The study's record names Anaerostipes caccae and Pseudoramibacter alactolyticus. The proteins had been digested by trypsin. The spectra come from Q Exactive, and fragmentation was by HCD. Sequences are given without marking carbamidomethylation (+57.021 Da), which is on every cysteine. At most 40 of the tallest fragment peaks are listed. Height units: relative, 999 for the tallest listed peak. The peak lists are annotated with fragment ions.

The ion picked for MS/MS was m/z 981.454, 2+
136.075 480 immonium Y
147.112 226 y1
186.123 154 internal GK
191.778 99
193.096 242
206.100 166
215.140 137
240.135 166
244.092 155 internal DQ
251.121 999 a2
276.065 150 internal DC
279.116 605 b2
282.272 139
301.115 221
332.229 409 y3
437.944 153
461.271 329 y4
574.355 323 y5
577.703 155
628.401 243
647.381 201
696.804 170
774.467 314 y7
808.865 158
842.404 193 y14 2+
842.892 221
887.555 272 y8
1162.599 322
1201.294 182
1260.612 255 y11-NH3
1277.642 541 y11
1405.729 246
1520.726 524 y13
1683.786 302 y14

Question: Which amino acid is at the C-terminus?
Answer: Lysine (K)

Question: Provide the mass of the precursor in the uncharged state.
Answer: Neutral mass = 2 × (m/z − 1.00728) = 1960.893 Da.

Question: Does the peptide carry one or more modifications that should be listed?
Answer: No.

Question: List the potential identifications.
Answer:
* MFYDQDCDLSLLEGKK	very strong, 99%

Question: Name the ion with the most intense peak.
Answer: The signal at m/z 251.121 corresponds to a2, namely the first 2 residues (MF), charge 1+, minus CO.

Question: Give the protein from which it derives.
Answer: Ketol-acid reductoisomerase (NADP(+)) (ilvC, E6MDN0, Pseudoramibacter alactolyticus), residues 8 to 23.

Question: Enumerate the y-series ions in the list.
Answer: y1, y3, y4, y5, y7, y8, y11, y13 and y14.

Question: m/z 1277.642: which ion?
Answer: The peak at m/z 1277.642 comes from y11, that is, the last 11 residues (DCDLSLLEGKK), charge 1+.